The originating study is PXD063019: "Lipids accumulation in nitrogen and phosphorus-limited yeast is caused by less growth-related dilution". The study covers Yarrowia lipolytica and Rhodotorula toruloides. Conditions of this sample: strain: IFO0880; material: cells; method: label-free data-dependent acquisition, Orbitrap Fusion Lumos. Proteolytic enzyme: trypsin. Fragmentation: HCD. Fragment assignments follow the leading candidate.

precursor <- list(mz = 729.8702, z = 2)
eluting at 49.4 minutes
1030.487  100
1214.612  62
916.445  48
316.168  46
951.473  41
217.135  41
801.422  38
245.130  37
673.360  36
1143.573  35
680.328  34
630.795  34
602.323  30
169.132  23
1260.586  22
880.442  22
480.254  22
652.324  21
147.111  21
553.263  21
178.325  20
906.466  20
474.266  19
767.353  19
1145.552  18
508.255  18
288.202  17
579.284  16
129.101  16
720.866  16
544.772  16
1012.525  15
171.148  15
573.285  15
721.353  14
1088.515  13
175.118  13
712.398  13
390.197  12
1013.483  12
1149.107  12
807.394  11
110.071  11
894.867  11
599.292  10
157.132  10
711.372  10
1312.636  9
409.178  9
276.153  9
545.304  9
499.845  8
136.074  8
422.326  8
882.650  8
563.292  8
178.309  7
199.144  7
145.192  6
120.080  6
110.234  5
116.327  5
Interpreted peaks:
m/z 175.118: y1
m/z 288.202: y2
m/z 474.266: y4
m/z 545.304: y5
m/z 602.323: y6
m/z 673.360: y7
m/z 801.422: y8
m/z 916.445: y9
m/z 1030.487: y10
m/z 1143.573: y11
m/z 1214.612: y12
m/z 245.130: b2
m/z 316.168: b3
m/z 599.292: y12-NH3²⁺
m/z 217.135: a2
m/z 720.866: precursor-H2O²⁺
m/z 721.353: precursor-NH3²⁺
Possible sequences:
* LMALNDQAGAGEIR | moderate, 70%
* LMAINDQAGAGEIR | very low, 25%
Mass alone cannot separate the I and L versions.